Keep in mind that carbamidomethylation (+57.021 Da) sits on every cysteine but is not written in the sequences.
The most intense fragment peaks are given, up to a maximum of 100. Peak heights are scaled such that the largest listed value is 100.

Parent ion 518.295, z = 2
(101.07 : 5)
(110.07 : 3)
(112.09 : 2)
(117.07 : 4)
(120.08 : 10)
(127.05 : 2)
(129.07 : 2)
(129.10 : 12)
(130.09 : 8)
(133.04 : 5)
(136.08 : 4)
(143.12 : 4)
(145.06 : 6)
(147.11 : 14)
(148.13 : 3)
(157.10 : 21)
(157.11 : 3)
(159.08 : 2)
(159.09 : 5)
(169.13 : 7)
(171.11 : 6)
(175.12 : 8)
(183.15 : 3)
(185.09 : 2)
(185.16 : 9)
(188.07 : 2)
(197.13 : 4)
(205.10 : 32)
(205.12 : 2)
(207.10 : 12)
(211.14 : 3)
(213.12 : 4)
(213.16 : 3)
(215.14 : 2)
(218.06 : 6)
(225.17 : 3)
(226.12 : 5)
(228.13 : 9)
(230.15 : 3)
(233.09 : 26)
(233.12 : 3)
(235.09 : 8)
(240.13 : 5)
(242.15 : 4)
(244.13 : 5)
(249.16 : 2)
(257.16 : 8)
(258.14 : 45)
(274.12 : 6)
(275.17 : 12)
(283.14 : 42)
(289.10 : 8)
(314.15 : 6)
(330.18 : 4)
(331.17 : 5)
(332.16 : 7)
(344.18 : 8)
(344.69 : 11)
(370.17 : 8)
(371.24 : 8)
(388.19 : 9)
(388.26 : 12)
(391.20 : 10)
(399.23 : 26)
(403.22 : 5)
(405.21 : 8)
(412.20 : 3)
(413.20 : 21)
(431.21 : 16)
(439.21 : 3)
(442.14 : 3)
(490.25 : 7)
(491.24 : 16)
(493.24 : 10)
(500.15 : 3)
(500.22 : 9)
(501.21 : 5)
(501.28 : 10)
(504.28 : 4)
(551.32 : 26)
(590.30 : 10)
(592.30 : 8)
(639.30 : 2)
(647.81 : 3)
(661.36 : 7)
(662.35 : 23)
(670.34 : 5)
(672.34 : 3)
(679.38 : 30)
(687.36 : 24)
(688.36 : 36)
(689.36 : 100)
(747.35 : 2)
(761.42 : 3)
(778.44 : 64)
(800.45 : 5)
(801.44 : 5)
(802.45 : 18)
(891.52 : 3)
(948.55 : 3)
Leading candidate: SGIVQYLQK
Certainty: confident
Mods: none | Molecular formula: C47H78N12O14 | Calculated mass: 1034.5760 Da | Explained intensity: 30% | Bonds covered: 8 of 8 | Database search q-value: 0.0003 | Measured neutral mass: 1034.575 Da
Peaks accounted for:
147.11: y1
275.17: y2
388.26: y3
551.32: y4
679.38: y5
778.44: y6
948.55: y8
145.06: b2
258.14: b3
761.42: b7
129.10: y1-H2O
130.09: y1-NH3
257.16: y2-H2O
662.35: y5-NH3
127.05: b2-H2O
240.13: b3-H2O
117.07: a2
230.15: a3
391.20: int. VQY
405.21: int. QYL
504.28: int. IVQY
101.07: immonium Q
136.08: immonium Y
Probable second peptide in the scan: TMLPVGCVR (2+), giving y1 175.12, b2 233.09, y4 491.24, y5 590.30, y6 687.36, y7 800.45

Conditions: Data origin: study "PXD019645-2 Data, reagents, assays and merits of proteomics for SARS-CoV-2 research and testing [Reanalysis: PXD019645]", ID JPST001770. For digestion, trypsin was used. Mass spectrometer: Orbitrap Fusion Lumos.